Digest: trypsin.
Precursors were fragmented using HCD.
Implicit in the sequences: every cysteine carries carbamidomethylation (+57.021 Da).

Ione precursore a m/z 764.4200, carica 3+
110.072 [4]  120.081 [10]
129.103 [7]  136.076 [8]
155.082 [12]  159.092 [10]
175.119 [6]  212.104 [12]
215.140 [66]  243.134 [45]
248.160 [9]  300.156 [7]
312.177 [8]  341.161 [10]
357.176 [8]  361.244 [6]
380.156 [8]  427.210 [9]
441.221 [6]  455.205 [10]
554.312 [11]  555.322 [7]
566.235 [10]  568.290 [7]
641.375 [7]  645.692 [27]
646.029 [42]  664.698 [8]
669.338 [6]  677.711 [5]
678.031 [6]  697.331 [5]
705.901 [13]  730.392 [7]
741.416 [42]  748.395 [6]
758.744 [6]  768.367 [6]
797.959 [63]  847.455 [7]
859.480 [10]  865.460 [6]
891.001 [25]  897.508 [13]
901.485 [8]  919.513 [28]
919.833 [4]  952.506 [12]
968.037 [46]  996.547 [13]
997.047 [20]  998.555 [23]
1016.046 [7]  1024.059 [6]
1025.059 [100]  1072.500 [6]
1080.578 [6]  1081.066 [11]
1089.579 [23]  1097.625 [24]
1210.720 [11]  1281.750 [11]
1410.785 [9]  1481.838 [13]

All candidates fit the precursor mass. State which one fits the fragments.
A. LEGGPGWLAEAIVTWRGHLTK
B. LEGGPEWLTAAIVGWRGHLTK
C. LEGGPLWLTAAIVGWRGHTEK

Answer: A

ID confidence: very strong, 99%
Annotation:
ion	m/z
y2	248.160
y3	361.244
y5	555.322
y7	897.508
y8	998.555
y9	1097.625
y10	1210.720
y11	1281.750
y11++	641.375
y12	1410.785
y12++	705.901
y13	1481.838
y13++	741.416
y14++	797.959
y15++	891.001
y16++	919.513
y17++	968.037
y18++	996.547
y18+++	664.698
y19++	1025.059
y20++	1089.579
b2	243.134
b3	300.156
b4	357.176
b7	697.331
y1-H2O	129.103
y19-H2O++	1016.046
y20-NH3++	1081.066
a2	215.140
a7	669.338
prec-NH3+++	758.744
int(GP)	155.082
int(GGP)	212.104
int(PGW)	341.161
imm(H)	110.072
imm(W)	159.092
y18++ iso1	997.047